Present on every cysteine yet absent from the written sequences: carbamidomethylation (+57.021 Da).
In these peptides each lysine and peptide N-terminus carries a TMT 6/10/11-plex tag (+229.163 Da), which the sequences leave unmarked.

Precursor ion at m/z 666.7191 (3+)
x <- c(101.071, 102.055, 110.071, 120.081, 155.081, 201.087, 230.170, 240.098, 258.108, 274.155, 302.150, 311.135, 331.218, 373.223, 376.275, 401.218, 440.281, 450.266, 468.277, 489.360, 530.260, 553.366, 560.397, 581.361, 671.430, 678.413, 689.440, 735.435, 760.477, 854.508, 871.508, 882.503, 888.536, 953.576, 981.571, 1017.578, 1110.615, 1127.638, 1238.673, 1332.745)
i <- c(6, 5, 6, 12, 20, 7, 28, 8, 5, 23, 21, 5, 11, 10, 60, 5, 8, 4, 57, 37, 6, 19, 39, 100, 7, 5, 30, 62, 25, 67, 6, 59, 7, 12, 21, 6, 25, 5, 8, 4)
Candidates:
- THLPGFVEQAEALK (0.99)
Chemical formula: C86[13C]8H150N20[15N]2O25; Theoretical neutral mass: 1997.1352 Da; Cleavages seen: 13 of 13; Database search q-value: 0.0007; Protein match: Peroxiredoxin-5, mitochondrial (PRDX5, P30044); Location: 103-116; Organism: Homo sapiens
Ion assignments: imm Q at 101.07, imm E at 102.06, imm H at 110.07, imm F at 120.08, internal-PG at 155.08, internal-AE at 201.09, whole tag at 230.17, internal-EQ-H2O at 240.10, internal-EQ at 258.11, internal-PGF at 302.15, b1 at 331.22, y1 at 376.28, internal-PGFV at 401.22, a2 at 440.28, b2-H2O at 450.27, b2 at 468.28, y2 at 489.36, internal-PGFVE at 530.26, a3 at 553.37, y3 at 560.40, b3 at 581.36, y4-H2O at 671.43, b4 at 678.41, y4 at 689.44, b5 at 735.44, y5 at 760.48, a6 at 854.51, y6-NH3 at 871.51, b6 at 882.50, y6 at 888.54, a7 at 953.58, b7 at 981.57, y7 at 1017.58, b8 at 1110.62, b9 at 1238.67

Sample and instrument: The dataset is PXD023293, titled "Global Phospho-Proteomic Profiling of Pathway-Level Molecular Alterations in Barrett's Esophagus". Sample source (organism): Homo sapiens. Experimental condition: material: esophageal biopsy; multiplexed: Barrett's esophagus, paired adjacent normal and non-Barrett's control biopsies. Digestion of the proteins employed trypsin. Spectrometer: Q Exactive HF-X. Fragment peaks have been charge-reduced to 1+ wherever their charge could be determined.